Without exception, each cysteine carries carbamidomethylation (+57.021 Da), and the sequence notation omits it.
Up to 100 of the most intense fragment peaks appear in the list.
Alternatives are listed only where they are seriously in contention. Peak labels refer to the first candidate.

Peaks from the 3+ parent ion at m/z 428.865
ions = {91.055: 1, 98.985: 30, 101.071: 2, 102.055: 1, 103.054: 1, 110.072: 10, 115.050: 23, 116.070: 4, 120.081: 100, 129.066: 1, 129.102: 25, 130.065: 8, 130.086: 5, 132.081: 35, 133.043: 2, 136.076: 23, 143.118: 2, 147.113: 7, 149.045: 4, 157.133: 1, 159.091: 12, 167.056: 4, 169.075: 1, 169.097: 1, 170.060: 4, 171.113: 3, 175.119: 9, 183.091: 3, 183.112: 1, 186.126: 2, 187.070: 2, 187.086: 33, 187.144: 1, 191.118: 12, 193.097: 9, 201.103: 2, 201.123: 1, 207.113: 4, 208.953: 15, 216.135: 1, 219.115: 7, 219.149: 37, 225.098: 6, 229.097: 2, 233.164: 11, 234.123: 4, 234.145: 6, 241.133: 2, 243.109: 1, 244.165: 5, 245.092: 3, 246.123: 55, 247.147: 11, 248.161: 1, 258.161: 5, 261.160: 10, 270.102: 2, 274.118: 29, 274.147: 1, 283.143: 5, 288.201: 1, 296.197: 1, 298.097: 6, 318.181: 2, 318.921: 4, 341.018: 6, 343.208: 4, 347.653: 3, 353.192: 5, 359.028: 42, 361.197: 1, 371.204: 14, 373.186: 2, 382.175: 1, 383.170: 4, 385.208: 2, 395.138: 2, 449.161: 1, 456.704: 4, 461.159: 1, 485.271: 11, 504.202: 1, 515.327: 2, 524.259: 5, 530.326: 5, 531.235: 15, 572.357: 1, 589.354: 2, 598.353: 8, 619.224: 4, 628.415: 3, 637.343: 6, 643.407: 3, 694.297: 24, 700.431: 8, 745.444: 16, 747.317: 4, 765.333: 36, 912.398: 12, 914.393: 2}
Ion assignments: Imm-H (110.072), Imm-F (120.081), y1-18 (129.102), y1-17 (130.086), Imm-C(cam) (133.043), Imm-Y (136.076), y1 (147.113), Imm-W (159.091), int(FA-28) (191.118), y2-18 (216.135), int(FA) (219.115), int(VF-28) (219.149), int(HS) (225.098), y2 (234.145), a2 (246.123), int(VF) (247.147), int(CH-28) (270.102), b2 (274.118), int(CH) (298.097), int(VFA) (318.181), y5^2+ (347.653), y3-18 (353.192), y3 (371.204), b3 (373.186), int(FAY) (382.175), y6^2+ (383.170), int(AYC) (395.138), y7^2+ (456.704), int(YCH) (461.159), y4 (531.235), y5 (694.297), y6-18 (747.317), y6 (765.333), y7 (912.398), b7 (914.393)
Proposed peptides:
  SWVFAYCHSK | 99%
Mods: only the fixed ones | Theoretical neutral mass: 1283.5757 Da | Share of listed intensity explained: 55% | Cleavages seen: 8 of 9 | Neutral mass: 1283.573 Da

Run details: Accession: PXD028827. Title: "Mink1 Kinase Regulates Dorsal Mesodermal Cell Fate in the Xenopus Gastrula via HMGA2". Sample origin: Xenopus tropicalis. Sample conditions: material: whole embryo lysate, soluble fraction; genotype: wild type; treatment: uninjected control; time: stage 11.5. MS/MS acquired on LTQ Orbitrap Elite.